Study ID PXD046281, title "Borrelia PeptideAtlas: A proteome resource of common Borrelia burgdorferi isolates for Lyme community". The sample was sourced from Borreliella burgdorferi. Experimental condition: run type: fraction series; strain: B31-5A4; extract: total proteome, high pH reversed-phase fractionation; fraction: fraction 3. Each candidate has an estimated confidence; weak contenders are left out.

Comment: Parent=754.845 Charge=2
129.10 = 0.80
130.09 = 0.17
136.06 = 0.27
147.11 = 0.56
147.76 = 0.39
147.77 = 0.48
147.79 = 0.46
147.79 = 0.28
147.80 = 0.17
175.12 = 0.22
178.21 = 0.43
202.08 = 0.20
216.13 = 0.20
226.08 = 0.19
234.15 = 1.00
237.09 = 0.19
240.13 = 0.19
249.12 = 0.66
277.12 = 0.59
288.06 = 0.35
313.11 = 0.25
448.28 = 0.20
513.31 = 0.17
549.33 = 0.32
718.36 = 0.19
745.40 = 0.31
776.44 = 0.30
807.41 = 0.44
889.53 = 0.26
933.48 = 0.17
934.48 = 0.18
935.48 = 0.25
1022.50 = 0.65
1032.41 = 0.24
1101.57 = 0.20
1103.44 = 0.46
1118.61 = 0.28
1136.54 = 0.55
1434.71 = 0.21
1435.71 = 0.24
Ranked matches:
1. (ac)-SNQNSQEETTISK isolated at M+1 (favoured, 80%)
2. (ac)-SN(deam)QNSQEETTISK (outside chance, 5%)
Peak labels under the best match:
147.11 y1 +K
234.15 y2 +S
448.28 y4 +TI
549.33 y5 +T
807.41 y7 +EE
935.48 y8 +Q
1022.50 y9 +S
1136.54 y10 +N
129.10 y1-H2O
130.09 y1-NH3
216.13 y2-H2O
226.08 b2-H2O